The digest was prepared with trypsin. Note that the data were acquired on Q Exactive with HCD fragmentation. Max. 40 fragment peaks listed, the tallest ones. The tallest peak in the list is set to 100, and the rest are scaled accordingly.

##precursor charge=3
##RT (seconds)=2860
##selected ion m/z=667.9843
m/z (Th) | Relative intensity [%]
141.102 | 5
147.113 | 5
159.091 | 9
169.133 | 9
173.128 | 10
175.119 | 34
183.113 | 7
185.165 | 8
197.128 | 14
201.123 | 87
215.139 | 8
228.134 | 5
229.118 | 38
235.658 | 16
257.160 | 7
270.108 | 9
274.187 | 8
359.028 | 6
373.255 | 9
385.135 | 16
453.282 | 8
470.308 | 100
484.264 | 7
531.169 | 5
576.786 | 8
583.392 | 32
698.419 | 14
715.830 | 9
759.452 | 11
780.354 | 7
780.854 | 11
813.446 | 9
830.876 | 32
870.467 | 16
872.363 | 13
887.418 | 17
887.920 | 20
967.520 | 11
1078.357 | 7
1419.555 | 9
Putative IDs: {"DLLTEYDYPGDDIPVVR + a sodium ion in place of a proton (+21.982 Da) (site open)": 0.90}
Matched peaks: 175.119 [y1 +R]; 274.187 [y2 +V]; 373.255 [y3 +V]; 470.308 [y4 +P]; 235.658 [y4^2]; 583.392 [y5 +I]; 698.419 [y6 +D]; 813.446 [y7 +D]; 870.467 [y8 +G]; 967.520 [y9 +P]; 484.264 [y9^2]; 715.830 [y12^2 +YD(+21.98)Y]; 780.354 [y13^2 +E]; 830.876 [y14^2 +T]; 887.418 [y15^2 +L]; 229.118 [b2 +DL]; 872.363 [b7]; 1419.555 [b12]; 257.160 [y2-17]; 453.282 [y4-17]; 201.123 [a2]; 169.133 [internal-PV-28]; 197.128 [internal-PV]; 215.139 [internal-LT]; 270.108 [internal-PGD]; 385.135 [internal-PGDD]; 531.169 [internal-TEYD(+21.98)]; 780.854 [y13^2 M+1]; 887.920 [y15^2 M+1]